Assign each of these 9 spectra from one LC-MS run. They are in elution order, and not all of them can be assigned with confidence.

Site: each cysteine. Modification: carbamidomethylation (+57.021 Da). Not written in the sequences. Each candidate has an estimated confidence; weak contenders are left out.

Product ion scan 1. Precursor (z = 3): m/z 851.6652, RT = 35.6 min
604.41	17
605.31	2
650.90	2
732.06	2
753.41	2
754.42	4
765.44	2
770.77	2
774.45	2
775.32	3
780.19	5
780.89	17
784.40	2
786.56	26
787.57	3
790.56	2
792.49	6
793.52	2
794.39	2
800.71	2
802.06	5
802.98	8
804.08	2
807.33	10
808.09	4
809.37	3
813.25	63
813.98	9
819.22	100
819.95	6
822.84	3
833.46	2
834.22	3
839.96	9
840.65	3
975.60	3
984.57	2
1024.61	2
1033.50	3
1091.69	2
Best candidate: NEEDEGHS(ph)NSS(ph)PRHTEAAAAQR - 35%; or NEEDEGHSNS(ph)S(ph)PRHTEAAAAQR - 15%; or NEEDEGHS(ph)NS(ph)SPRHTEAAAAQR - 5%
The site of the modification is ambiguous.
Identified fragments for the leading candidate: y11++ at 604.41; y21+++ at 813.98; parent-H3PO4+++ at 819.22; b14-H3PO4++ at 819.95; y15-H3PO4++ at 822.84; y18++ at 1033.50

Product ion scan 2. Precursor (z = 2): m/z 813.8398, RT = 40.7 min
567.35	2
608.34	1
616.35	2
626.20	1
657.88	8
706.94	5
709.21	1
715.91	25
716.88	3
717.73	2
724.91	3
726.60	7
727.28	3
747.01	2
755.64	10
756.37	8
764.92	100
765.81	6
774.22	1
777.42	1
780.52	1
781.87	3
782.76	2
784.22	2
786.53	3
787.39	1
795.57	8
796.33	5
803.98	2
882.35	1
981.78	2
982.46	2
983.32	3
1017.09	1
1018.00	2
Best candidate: TLT(ph)SGSRESNISS(ph)K - 15%; or TLT(ph)SGSRES(ph)NISSK - 10%; or TLT(ph)SGSRESNIS(ph)SK - 10%
The site of the modification is ambiguous.
Identified fragments for the leading candidate: y11++ at 616.35; y12++ at 706.94; parent-H3PO4++ at 764.92; y8-NH3 at 983.32

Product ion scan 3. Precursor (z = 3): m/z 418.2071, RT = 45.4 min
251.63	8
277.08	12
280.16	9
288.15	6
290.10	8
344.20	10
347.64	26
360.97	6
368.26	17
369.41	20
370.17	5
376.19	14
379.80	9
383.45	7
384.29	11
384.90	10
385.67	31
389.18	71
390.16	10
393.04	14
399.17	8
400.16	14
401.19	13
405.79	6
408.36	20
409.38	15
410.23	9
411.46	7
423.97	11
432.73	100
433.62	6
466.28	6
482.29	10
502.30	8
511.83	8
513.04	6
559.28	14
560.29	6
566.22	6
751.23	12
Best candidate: S(ph)RIEQGIVDR - 99%
Identified fragments: y4++ at 251.63; y5++ at 280.16; y2 at 290.10; y6++ at 344.20; b5++ at 347.64; b6++ at 376.19; parent-H3PO4+++ at 385.67; y3 at 389.18; y3 isotope at 390.16; b7++ at 432.73; b8++ at 482.29; y4 at 502.30; y5 at 559.28; y5 isotope at 560.29; b4 at 566.22; b6 at 751.23

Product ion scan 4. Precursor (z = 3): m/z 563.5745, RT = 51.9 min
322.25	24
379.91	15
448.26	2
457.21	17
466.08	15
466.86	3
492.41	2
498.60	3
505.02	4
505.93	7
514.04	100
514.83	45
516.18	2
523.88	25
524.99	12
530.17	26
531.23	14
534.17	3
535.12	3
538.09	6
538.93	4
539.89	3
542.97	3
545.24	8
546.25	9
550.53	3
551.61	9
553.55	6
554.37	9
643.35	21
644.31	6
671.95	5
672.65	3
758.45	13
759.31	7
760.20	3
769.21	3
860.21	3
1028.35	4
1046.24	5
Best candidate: M(ox)S(ph)ESLDTADPAVTGAK - 60%; or M(ox)SES(ph)LDTADPAVTGAK - 30%
The site of the modification is ambiguous.
Identified fragments for the leading candidate: y7++ at 322.25; y8++ at 379.91; y10++ or b8++ at 466.08; y6 or b5-H3PO4 at 546.25; y7 at 643.35; y8 at 758.45; b7 at 860.21; b9 at 1046.24

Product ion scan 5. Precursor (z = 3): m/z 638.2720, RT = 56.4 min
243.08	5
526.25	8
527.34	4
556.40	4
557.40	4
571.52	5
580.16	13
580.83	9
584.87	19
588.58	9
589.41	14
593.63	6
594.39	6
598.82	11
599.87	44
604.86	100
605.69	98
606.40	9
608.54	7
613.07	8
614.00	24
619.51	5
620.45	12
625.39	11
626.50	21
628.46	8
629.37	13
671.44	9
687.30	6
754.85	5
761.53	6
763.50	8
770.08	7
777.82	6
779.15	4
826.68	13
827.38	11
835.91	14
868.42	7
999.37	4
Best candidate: LELSEDS(ph)PNSEQELDK - 80%; or LELSEDSPNS(ph)EQELDK - 10%
The site of the modification is ambiguous.
Identified fragments for the leading candidate: b2 at 243.08; y10++ at 614.00; y11++ at 671.44; b6 at 687.30; b14++ at 826.68; y14++ at 835.91

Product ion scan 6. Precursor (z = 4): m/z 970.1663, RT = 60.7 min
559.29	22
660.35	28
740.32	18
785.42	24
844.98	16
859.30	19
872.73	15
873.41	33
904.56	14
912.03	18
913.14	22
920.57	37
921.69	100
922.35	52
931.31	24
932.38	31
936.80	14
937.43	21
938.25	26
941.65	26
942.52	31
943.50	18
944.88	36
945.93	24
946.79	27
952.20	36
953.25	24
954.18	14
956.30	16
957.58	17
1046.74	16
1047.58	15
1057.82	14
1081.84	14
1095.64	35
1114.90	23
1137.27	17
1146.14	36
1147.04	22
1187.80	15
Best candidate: SATPATDGSATPATDGSVTPATDGSIT(ph)PATDGSVT(ph)PATDR - 15%; or SATPATDGSATPATDGSVTPATDGS(ph)ITPATDGSVT(ph)PATDR - 10%; or SATPATDGSATPATDGSVTPATDGSIT(ph)PATDGS(ph)VTPATDR - 5%
The site of the modification is ambiguous.
Identified fragments for the leading candidate: y5 at 559.29; y6 at 740.32; b10 at 859.30; y18-H3PO4++ at 912.03; b11-H2O at 942.52; b11-H2O isotope at 943.50; y21-H3PO4++ or y20++ at 1046.74; y21++ at 1095.64; y22++ at 1146.14

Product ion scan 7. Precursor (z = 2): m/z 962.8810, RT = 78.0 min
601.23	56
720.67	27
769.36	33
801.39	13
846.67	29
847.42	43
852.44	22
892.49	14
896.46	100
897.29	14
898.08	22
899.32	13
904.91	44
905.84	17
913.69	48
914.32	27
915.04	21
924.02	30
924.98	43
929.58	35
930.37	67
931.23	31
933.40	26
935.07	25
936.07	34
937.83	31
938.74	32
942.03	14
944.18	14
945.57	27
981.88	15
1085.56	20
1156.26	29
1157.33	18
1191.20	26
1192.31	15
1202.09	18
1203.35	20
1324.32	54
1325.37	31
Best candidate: ILDQMPAT(ph)PSS(ph)PMYVD - 75%; or ILDQMPAT(ph)PS(ph)SPMYVD - 10%; or ILDQMPATPS(ph)S(ph)PMYVD - 5%
The site of the modification is ambiguous.
Identified fragments for the leading candidate: b5 at 601.23; b7 at 769.36; b8-H3PO4 at 852.44; parent-H3PO4++ at 913.69; b8-NH3 at 933.40; y9 at 1156.26; y9 isotope at 1157.33; b11-H3PO4 at 1203.35; y11 at 1324.32; y11 isotope at 1325.37

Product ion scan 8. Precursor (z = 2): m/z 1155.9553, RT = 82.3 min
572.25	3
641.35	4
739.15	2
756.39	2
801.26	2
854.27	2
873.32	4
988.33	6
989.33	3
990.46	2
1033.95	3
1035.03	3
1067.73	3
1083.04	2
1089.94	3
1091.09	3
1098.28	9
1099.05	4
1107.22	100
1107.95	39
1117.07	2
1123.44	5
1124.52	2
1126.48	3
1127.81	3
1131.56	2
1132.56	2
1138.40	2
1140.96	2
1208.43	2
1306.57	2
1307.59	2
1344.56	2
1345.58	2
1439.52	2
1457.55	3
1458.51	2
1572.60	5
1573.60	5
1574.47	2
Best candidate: GRADGDWDDQEVLDYFS(ph)DK - 90%
Identified fragments: b6 at 572.25; y5-H3PO4 at 641.35; y5 at 739.15; y6-H3PO4 at 756.39; y6 at 854.27; b8 at 873.32; b9 at 988.33; b9 isotope at 989.33; b18-H3PO4++ at 1033.95; b10-H2O at 1098.28; parent-H3PO4++ at 1107.22; b12 at 1344.56; b13 at 1457.55; b13 isotope at 1458.51; b14 at 1572.60; b14 isotope at 1573.60

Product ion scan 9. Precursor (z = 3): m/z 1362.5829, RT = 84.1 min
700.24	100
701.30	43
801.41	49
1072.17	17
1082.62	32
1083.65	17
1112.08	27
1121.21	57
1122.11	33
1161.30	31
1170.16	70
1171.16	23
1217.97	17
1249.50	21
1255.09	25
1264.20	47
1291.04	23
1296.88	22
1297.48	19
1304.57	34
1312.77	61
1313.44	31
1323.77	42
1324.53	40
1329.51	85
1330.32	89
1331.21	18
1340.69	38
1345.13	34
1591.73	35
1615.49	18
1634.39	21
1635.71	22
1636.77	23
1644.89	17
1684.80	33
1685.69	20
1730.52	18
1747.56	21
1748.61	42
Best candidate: EGNTEEDDLEEEEDLPAASKLT(ph)PEDS(ph)PALTPPSPFR - 60%; or EGNTEEDDLEEEEDLPAAS(ph)KLTPEDS(ph)PALTPPSPFR - 20%
The site of the modification is ambiguous.
Identified fragments for the leading candidate: y6 at 700.24; y6 isotope at 701.30; y7 at 801.41; y10 at 1082.62; y10 isotope at 1083.65; y21-H3PO4++ or y20++ at 1121.21; y21++ at 1170.16; y22-H2O++ or y22-NH3++ at 1217.97; y11 at 1249.50; b23++ at 1296.88; b24-H3PO4++ at 1312.77; parent-H3PO4+++ at 1330.32; b29-H2O++ or b14 at 1634.39; b30-H3PO4++ at 1644.89; b30-H2O++ at 1684.80; b15-NH3 at 1730.52; b15 at 1747.56

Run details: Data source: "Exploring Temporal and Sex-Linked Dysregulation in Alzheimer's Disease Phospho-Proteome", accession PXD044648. Biological source: Mus musculus. Global hippocampal phosphoproteome profiling of the 5XFAD familial Alzheimer's disease mouse model versus wild-type mice across three ages (three, six and nine months) with equal numbers of males and females. These runs belong to the nine-month time point. Sample conditions: material: hippocampus; time: 9 months of age; extract: TiO2-enriched phosphopeptides. Digestion protease: trypsin. These are CID spectra acquired on LTQ Orbitrap Elite. Fragment masses are of low resolution, good to about 0.5 m/z.